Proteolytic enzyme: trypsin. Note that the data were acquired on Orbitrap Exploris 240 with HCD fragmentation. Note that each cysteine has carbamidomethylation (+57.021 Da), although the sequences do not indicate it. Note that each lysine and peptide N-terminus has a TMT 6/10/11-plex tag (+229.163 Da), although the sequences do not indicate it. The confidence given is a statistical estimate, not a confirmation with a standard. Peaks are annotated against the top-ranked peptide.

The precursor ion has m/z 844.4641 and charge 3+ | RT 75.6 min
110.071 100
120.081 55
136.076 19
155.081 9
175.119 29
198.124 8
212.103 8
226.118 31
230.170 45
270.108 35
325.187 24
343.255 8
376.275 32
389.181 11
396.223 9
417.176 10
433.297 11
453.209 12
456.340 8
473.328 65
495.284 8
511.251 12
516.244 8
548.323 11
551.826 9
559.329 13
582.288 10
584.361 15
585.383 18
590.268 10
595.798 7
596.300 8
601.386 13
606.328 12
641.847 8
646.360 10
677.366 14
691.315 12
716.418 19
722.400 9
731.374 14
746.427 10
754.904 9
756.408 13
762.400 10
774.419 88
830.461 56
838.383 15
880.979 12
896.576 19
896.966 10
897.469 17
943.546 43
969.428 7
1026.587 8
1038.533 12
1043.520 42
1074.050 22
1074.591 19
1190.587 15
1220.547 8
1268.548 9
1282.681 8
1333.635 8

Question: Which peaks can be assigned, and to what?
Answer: {"immonium F": 120.08, "cleaved tag": 230.17, "PGD internal": 270.11, "y1": 376.28, "PGDF internal": 417.18, "y2": 473.33, "PGDFV internal": 516.24, "b3": 559.33, "y3-NH3": 584.36, "y3": 601.39, "b4": 646.36, "y4": 716.42, "a5": 746.43, "b5-H2O": 756.41, "b5": 774.42, "y5": 830.46, "y6": 943.55, "b8": 1043.52, "b9": 1190.59}

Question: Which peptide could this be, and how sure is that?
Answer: ESLSQPGDFVLSVLNDQPK
Est. probability: 0.99